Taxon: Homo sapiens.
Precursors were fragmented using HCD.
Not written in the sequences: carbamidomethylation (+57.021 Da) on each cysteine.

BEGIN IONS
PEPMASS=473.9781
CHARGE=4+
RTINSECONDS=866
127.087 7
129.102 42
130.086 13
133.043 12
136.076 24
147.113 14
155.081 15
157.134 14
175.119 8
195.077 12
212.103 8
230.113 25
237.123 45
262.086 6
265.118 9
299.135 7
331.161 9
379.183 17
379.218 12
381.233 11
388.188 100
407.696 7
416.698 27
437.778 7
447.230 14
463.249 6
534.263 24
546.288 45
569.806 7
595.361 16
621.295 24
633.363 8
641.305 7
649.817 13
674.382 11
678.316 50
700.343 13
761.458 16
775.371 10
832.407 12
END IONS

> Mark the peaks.
y1-H2O (129.10); y1-NH3 (130.09); immonium C(cam) (133.04); immonium Y (136.08); y1 (147.11); b2-H2O (212.10); b2 (230.11); int(PSN) (299.14); b3 (331.16); y8(2+) (463.25); y5 (546.29); y10(2+) (569.81); y11-NH3(2+) (641.31); y11(2+) (649.82); y6 (674.38); y12(2+) (700.34)

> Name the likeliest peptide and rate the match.
TQTYTCNVNHKPSNTK - 99%

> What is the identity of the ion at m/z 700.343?
Assignment for m/z 700.343: y12(2+), i.e. the last 12 residues (TCNVNHKPSNTK), charge 2+.

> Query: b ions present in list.
b2 and b3.